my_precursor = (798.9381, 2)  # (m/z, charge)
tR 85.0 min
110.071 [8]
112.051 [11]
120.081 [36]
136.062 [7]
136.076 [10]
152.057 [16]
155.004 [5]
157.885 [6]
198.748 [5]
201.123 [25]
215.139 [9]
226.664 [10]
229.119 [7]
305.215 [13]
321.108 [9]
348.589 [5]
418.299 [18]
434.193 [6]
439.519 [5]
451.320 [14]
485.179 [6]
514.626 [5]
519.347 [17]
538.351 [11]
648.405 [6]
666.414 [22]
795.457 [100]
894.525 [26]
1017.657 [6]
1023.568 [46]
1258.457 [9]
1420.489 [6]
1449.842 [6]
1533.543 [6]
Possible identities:
1. [TMTpro]-LTFEVELVDID (0.99)
Theoretical neutral mass: 1595.8619 Da
Precursor error: -0.2 ppm
Intensity explained: 58%
Cleavages seen: 6 of 10
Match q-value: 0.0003
From protein: Peptidyl-prolyl cis-trans isomerase FKBP3 (FKBP3, Q00688)
Protein positions: 214-224
Measured neutral mass: 1595.862 Da
Stretches of unproven order: L7-D11
Labelled peaks:
795.46: b4
1023.57: b6
120.08: F immonium
894.53: b5
666.41: b3
418.30: b1
519.35: b2
305.22: whole tag
229.12: y2-H2O
648.41: b3-H2O

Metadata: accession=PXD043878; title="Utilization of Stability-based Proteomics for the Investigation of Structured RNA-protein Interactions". Species of origin: Homo sapiens. The sample: strain: LNCaP; material: nuclear lysate. Digestion: trypsin. The instrument was Orbitrap Exploris 480, and the fragmentation method was HCD.